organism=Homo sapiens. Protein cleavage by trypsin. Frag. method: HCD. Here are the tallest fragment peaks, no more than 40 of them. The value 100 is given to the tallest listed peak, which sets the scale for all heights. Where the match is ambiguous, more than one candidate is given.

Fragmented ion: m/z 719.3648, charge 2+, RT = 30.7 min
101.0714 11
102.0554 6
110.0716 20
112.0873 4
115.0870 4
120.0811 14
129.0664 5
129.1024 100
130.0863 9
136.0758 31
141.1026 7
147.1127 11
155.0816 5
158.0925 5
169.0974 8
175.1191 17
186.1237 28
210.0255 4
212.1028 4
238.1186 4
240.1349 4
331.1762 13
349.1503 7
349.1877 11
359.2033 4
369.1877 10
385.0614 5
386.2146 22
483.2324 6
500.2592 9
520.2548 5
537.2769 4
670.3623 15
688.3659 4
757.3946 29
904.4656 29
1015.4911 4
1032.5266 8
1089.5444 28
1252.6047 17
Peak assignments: 175.12 y(1); 386.21 y(4); 500.26 y(5); 670.36 y(7); 757.39 y(8); 904.47 y(9); 1032.53 y(10); 1089.54 y(11); 1252.60 y(12); 186.12 b(2); 349.19 b(3); 158.09 y(1)-NH3; 369.19 y(4)-NH3; 483.23 y(5)-NH3; 1015.49 y(10)-NH3; 169.10 b(2)-NH3; 331.18 b(3)-H2O; 155.08 int. PG; 212.10 int. NP; 349.15 int. YGQ; 101.07 immonium Q; 112.09 immonium R-NH3; 120.08 immonium F; 136.08 immonium Y
Possible sequences:
#1 GKYGQFSGLNPGGR 99%
Modifications: none
Elemental formula: C63H96N20O19
Monoisotopic mass: 1436.7161 Da
Precursor mass error: -0.7 ppm
Intensity explained: 63%
From protein: Serine/threonine-protein phosphatase PP1-alpha catalytic subunit (PPP1CA, P62136)
Taxon: Homo sapiens